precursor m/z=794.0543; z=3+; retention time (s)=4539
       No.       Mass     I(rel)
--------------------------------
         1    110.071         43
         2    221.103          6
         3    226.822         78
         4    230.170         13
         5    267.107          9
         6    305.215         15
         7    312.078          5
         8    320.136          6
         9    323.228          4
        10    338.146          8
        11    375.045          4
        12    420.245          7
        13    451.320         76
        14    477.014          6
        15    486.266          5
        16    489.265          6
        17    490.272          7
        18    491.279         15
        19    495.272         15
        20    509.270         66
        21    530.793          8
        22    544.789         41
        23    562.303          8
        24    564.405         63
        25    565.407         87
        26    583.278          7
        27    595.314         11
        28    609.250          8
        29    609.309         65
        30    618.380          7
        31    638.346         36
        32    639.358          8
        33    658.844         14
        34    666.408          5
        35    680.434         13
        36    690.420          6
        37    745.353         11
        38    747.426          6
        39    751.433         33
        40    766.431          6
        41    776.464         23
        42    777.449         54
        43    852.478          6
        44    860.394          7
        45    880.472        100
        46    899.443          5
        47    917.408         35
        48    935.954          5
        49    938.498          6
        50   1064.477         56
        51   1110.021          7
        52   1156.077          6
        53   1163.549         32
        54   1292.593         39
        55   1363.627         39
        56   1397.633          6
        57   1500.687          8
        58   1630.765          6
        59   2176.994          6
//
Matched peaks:
ion	m/z
y5	583.278
y7 +NY	860.394
y8 +G	917.408
y9 +F	1064.477
y10 +V	1163.549
y11 +E	1292.593
y12 +A	1363.627
y13 +H	1500.687
b1 +(tmtpro)-D	420.245
b2 +A	491.279
b3 +F	638.346
b4 +L	751.433
b5 +E	880.472
b6^2 +H	509.270
b7^2 +A	544.789
b8^2 +E	609.309
b9^2 +V	658.844
b13^2	899.443
a5	852.478
internal EH	267.107
internal EHA-H2O	320.136
internal EHA	338.146
imm. H	110.071
intact tag	305.215
Peptide candidates:
1) (tmtpro)-DAFLEHAEVFGNYYGTSR (prob. 99%)
Chemical formula: C102[13C]7H155N25[15N]2O33
Mass error: -1.9 ppm
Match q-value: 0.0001
Neutral mass: 2379.141 Da

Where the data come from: Peptides were produced with trypsin as the protease. For these measurements the instrument was Orbitrap Fusion Lumos.